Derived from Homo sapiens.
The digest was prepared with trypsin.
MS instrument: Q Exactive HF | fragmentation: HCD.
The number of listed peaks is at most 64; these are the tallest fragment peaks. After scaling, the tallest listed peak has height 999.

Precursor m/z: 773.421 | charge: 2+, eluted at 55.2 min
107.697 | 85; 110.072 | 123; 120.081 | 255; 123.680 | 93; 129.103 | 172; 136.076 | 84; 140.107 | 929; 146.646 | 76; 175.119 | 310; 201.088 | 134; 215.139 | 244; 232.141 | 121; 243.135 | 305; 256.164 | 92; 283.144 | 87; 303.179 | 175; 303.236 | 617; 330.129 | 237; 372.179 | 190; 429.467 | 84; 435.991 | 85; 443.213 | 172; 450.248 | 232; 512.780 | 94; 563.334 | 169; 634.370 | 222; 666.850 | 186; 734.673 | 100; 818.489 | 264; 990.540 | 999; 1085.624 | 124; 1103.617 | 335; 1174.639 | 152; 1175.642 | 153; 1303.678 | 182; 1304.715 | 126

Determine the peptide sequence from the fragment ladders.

With a charge of 2+, the precursor at m/z 773.421 amounts to 1544.827 Da as a neutral molecule.

y fragments, read from the C-terminus, starting with one water and one proton (19.018):
y1 175.119: +156.101 = R
y2 232.141: +57.022 = G
y3 303.179: +71.038 = A
y4 450.248: +147.069 = F
y5 563.334: +113.086 = L/I
y6 634.370: +71.036 = A
y? 818.489: +184.119 = a gap (could be A + L/I, in either order)
y? 990.540: +172.051 = a gap (could be D + G, in either order)
y? 1103.617: +113.077 = L/I
Going from the last y ion to the whole peptide (MH+): 442.22 = a gap (residues unknown)

Here is the b series, read from the N-terminus and starting from a proton (1.007):
b2 243.135: +242.128 = a gap (could be E + L/I, or K + N, in either order)
b3 372.179: +129.044 = E
b4 443.213: +71.034 = A

From these steps alone: {242.128}EAL{172.051}{184.119}ALFAGR. L = Leu or Ile.

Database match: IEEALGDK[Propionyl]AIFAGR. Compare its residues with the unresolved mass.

242.128: IE, 242.127 by calculation
172.051: GD, 172.048 by calculation
184.119: K[Propionyl], 184.121 by calculation
Total: 1544.820 Da calculated, 1544.827 Da from the precursor.

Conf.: 90%
Annotation: 120.081 imm F | 175.119 y1 | 201.088 EA internal | 215.139 a2 | 232.141 y2 | 243.135 b2 | 256.164 K[Propionyl]A internal | 303.179 y3 | 330.129 EEA internal | 372.179 b3 | 443.213 b4 | 450.248 y4 | 563.334 y5 | 634.370 y6 | 818.489 y7 | 990.540 y9 | 1085.624 y10-H2O | 1103.617 y10